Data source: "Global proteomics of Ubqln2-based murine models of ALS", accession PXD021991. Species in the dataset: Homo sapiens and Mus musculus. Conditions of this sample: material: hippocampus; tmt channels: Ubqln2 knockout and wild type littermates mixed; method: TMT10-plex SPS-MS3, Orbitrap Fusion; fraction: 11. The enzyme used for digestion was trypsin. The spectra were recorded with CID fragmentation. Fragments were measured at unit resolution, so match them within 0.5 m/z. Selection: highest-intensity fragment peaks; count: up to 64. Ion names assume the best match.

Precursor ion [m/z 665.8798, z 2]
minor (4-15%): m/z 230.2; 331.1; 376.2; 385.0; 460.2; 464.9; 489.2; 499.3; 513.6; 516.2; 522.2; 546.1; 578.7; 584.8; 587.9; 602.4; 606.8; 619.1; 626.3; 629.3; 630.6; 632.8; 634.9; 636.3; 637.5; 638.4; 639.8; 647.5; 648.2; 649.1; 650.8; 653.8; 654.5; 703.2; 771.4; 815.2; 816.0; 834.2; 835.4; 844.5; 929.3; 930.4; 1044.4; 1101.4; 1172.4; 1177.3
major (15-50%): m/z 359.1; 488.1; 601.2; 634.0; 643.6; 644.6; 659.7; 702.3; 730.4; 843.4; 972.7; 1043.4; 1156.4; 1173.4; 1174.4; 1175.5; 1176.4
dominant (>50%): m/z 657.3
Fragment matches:
y4: 516.2
y5 +L: 629.3
y6 +T: 730.4
y7 +L: 843.4
y8 +E: 972.7
b1 +[+229.1629]-E: 359.1
b2 +E: 488.1
b3 +L: 601.2
b4 +T: 702.3
b5 +L: 815.2
b6 +N: 929.3
b7 +N: 1043.4
b8 +I: 1156.4
y3-NH3: 385.0
a1: 331.1
a2: 460.2
b2 iso1: 489.2
b4 iso1: 703.2
y7 iso1: 844.5
b6 iso1: 930.4
b7 iso1: 1044.4
Hits:
#1 [+229.1629]-EELTLNNIR, probability 0.99
Mods: a TMT 6/10/11-plex tag on the N-terminus | Elemental formula: C54[13C]4H100N15[15N]O19 | Matched intensity: 37% | Cleavages seen: 8 of 8 | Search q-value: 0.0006 | Measured neutral mass: 1329.745 Da